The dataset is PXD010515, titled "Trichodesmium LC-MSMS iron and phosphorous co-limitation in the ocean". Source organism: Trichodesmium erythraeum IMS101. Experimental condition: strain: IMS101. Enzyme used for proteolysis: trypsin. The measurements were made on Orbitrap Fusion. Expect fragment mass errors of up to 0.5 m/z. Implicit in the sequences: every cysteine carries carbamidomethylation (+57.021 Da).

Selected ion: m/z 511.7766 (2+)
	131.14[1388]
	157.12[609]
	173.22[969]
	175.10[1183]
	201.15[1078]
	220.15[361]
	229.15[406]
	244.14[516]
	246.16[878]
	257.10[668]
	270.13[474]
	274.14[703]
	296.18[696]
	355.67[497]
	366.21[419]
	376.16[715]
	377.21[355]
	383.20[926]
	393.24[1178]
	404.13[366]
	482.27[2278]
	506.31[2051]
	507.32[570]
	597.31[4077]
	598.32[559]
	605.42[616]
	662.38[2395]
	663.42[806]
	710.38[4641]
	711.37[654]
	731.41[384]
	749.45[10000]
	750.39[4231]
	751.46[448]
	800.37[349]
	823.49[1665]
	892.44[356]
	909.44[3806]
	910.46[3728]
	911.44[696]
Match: ICSGVIFAR, probability 0.99
PTMs: only the fixed ones
Calculated monoisotopic mass: 1021.5379 Da
Cleavages seen: 7 of 8
Taxon: Trichodesmium erythraeum
Observed mass: 1021.539 Da
Order not fixed by the main ion series: F7-A8
Peak labels:
y1-H2O	157.12
y1	175.10
y2-NH3	229.15
y2 or a2	246.16
b2-NH3	257.10
b2	274.14
y7-H2O++	366.21
y3-NH3	376.16
y3	393.24
y4	506.31
y4 M+1	507.32
y5	605.42
y6	662.38
y6 M+1	663.42
y7-H2O	731.41
y7	749.45
y7 M+1	750.39
y8-NH3	892.44
y8	909.44